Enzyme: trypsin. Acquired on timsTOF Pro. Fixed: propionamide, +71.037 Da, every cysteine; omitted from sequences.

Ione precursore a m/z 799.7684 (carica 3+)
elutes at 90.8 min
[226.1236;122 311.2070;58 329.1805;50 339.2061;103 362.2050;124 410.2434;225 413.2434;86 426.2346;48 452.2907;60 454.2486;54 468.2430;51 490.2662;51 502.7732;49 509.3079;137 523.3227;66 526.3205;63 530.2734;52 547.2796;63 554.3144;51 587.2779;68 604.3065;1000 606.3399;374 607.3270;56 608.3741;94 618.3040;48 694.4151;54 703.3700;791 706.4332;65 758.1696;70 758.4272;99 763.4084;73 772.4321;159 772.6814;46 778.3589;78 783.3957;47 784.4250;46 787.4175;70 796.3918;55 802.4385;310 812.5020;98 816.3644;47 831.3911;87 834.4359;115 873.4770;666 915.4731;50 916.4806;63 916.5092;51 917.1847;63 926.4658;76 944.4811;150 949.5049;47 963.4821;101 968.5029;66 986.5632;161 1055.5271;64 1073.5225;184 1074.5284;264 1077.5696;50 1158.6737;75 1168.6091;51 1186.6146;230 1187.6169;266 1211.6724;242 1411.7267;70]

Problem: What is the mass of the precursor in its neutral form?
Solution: The m/z less the proton mass (1.00728), all multiplied by 3, is 2396.283 Da.

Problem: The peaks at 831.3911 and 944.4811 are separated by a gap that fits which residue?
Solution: The peaks are 113.0900 apart, matching leucine or isoleucine (L/I) with residue mass 113.0841.

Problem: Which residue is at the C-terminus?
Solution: Lysine, K.

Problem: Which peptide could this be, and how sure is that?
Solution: SALGQSCLLELPQIAVVGGQSAGK (0.99)

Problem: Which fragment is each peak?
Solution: b4 = 329.1805, y4 = 362.2050, int. ELPQ = 468.2430, y5 = 490.2662, int. PQIAV = 509.3079, y6 = 547.2796, y7-NH3 = 587.2779, y7 = 604.3065, y13(2+) = 606.3399, int. PQIAVV = 608.3741, y8 = 703.3700, y9-H2O = 784.4250, y9 = 802.4385, b8 = 831.3911, y10 = 873.4770, b9-H2O = 926.4658, b9 = 944.4811, y11 = 986.5632, b10-H2O = 1055.5271, b10 = 1073.5225, b11-H2O = 1168.6091, b11 = 1186.6146, b11+i = 1187.6169, y13 = 1211.6724, b13 = 1411.7267

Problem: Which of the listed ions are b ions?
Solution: b4, b8, b9, b10, b11 and b13.

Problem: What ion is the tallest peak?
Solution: m/z: 604.3065 | Ion: y7 | Description: the last 7 residues (GGQSAGK), charge 1+